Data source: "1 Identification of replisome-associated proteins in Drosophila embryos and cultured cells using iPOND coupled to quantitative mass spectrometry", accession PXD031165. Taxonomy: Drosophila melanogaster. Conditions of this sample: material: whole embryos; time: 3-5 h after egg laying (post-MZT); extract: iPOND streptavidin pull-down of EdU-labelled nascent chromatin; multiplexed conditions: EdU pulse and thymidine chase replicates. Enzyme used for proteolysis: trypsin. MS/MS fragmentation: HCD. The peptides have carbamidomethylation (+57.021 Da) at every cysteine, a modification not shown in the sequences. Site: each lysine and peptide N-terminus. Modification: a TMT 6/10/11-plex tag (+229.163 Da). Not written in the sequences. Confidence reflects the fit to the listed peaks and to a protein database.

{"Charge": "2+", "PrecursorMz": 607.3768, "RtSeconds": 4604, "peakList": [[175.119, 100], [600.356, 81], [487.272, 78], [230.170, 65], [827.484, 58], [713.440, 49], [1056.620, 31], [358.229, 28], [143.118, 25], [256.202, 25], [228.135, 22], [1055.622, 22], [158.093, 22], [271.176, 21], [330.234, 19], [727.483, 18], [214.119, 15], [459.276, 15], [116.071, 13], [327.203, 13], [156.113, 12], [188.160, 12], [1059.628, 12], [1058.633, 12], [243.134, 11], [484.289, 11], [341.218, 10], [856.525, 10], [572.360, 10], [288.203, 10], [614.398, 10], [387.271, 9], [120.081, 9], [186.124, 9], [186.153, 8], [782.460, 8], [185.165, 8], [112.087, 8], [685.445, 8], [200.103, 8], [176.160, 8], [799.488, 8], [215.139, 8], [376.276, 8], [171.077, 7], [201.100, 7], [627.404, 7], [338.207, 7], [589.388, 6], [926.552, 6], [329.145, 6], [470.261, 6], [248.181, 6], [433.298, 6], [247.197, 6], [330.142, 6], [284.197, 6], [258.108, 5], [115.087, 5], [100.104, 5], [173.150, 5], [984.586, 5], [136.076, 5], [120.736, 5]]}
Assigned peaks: 112.087: imm. R-17, 158.093: y(1)-17, 175.119: y(1), 186.124: int NV-28, 214.119: int NV, 215.139: int EL-28, 228.135: int LN, 230.170: whole tag, 243.134: int EL, 271.176: y(2)-17, 288.203: y(2), 327.203: int LNV, 330.234: a(1), 341.218: int LLN, 358.229: b(1), 387.271: y(3), 459.276: a(2), 470.261: int ELLN, 484.289: y(4)-17, 487.272: b(2), 572.360: a(3), 600.356: b(3), 614.398: y(5), 685.445: a(4), 713.440: b(4), 727.483: y(6), 799.488: a(5), 827.484: b(5), 856.525: y(7), 926.552: b(6)
Possible sequences:
1. QELLNVIR [99%]
Theoretical neutral mass: 1212.7393 Da
Precursor mass error: -0.2 ppm
Intensity explained: 69%
Bonds covered: 7 of 7
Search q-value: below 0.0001
Protein: RNA helicase (Prp16, Q9VY54)
Position in protein: 541-548
Species: Drosophila melanogaster
Stretches of unproven order: none